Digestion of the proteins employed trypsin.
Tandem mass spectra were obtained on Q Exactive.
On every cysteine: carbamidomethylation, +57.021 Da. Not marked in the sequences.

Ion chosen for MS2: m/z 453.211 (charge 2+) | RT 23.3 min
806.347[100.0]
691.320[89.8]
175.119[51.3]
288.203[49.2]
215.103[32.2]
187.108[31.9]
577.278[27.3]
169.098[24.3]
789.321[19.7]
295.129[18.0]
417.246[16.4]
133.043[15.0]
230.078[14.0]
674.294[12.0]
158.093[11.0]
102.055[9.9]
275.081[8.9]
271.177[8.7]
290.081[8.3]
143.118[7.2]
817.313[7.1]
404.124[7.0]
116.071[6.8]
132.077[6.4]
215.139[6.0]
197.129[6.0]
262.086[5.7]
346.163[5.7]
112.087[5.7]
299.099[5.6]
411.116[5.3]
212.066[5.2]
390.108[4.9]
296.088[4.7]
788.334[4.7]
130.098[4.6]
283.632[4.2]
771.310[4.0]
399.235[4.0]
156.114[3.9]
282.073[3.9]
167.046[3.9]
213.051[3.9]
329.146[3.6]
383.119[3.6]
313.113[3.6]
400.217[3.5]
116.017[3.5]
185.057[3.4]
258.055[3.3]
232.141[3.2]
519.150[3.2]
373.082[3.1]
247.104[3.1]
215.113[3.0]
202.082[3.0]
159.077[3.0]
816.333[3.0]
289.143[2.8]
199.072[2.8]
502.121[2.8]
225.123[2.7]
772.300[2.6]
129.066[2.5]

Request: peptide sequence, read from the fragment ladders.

Neutral precursor mass: 904.407 Da, from m/z 453.211 at charge 2+.

y series read C-terminus first; origin at water plus a proton (19.018):
y1 175.119: +156.101 = R
y2 288.203: +113.084 = L/I
y3 417.246: +129.043 = E
y4 577.278: +160.032 = C(+57.02)
y5 691.320: +114.042 = N
y6 806.347: +115.027 = D
Interval from the last y ion to the full peptide (MH+): 99.07 = V

b series, N-terminal residue first, counted from a proton (1.007):
b2 215.103: +214.096 = tentatively D + V, order unknown
b3 329.146: +114.043 = N

The peptide VDNCEIR is the match, with a theoretical mass of 904.407 Da. The mass differences alone cannot distinguish L from I.

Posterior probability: 99%
Annotation: 175.119: y1, 288.203: y2, 417.246: y3, 577.278: y4, 289.143: y4++, 691.320: y5, 346.163: y5++, 806.347: y6, 215.103: b2, 329.146: b3, 158.093: y1-NH3, 271.177: y2-NH3, 399.235: y3-H2O, 400.217: y3-NH3, 674.294: y5-NH3, 788.334: y6-H2O, 789.321: y6-NH3, 187.108: a2, 202.082: int(DN-CO), 230.078: int(DN), 262.086: int(CE-CO), 275.081: int(NC), 290.081: int(CE), 390.108: int(DNC), 404.124: int(NCE), 519.150: int(DNCE), 102.055: imm. E, 112.087: imm. R-NH3, 133.043: imm. C(cam)